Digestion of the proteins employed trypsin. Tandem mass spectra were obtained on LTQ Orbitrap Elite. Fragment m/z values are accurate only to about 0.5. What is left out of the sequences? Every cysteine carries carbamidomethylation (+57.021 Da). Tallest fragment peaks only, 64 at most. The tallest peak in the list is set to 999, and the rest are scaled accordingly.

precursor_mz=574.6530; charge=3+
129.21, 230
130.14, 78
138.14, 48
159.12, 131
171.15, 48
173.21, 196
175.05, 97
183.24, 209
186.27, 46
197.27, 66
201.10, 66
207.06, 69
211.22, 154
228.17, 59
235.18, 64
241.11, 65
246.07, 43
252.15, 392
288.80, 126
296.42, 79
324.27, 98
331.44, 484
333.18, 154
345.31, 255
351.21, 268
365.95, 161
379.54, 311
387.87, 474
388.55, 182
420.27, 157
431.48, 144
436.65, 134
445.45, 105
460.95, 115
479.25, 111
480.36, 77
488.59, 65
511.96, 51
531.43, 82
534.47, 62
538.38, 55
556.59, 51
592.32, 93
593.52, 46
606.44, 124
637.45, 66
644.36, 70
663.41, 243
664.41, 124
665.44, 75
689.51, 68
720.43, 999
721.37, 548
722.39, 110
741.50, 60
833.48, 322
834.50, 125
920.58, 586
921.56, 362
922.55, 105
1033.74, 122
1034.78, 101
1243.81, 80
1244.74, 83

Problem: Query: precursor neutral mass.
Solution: M = (m/z − 1.00728) × 3 = 1720.937 Da.

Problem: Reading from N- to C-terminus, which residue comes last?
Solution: It is arginine (R).

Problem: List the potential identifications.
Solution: HNVKPLISIGGWTGSR (prob. 99%)

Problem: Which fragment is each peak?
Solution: imm W (159.12), y_1 (175.05), b_2-NH3 (235.18), b_2 (252.15), b_5^2 (288.80), b_3-H2O (333.18), b_6^2 (345.31), b_3 (351.21), y_4 (420.27), b_8^2 (445.45), y_9^2 (460.95), b_4 (479.25), y_5 (606.44), y_6 (663.41), y_6 13C (664.41), b_6 (689.51), y_7 (720.43), y_7 13C (721.37), y_8 (833.48), y_8 13C (834.50), y_9 (920.58), y_9 13C (921.56), y_10 (1033.74), y_10 13C (1034.78), y_12 (1243.81)

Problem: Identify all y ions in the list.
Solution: y1, y4, y5, y6, y7, y8, y9, y10 and y12.

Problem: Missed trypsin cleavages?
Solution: No, none.

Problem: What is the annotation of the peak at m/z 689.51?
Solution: m/z 689.51 represents b_6, namely the first 6 residues (HNVKPL), charge 1+.

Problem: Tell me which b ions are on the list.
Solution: b2, b3, b4, b5, b6 and b8.